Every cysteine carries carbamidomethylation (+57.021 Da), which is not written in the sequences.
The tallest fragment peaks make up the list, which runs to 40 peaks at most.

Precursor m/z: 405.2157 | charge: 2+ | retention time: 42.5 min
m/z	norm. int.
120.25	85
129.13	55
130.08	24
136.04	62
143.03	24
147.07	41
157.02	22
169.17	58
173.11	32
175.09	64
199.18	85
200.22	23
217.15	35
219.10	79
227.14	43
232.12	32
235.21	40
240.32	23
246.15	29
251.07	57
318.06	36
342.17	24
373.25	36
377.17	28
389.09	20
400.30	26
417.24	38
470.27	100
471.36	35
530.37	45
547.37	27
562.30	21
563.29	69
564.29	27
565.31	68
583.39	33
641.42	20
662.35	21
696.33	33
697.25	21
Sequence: FVADMVK
Estimated confidence: 99%
Competing matches: none in contention
Modified residues: none
Calculated mass: 808.4153 Da
Mass error: +1.9 ppm
Explained intensity: 22%
Backbone bonds with an ion: 6 of 6
Explained peaks: {"y_1-18": 129.13, "y_1": 147.07, "a_2": 219.10, "y_2": 246.15, "b_3": 318.06, "y_3": 377.17, "y_5": 563.29, "y_6": 662.35}

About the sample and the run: The peptides come from proteins digested with trypsin. The mass spectrometer used was Orbitrap Fusion, with HCD as the fragmentation method. Expect fragment mass errors of up to 0.5 m/z.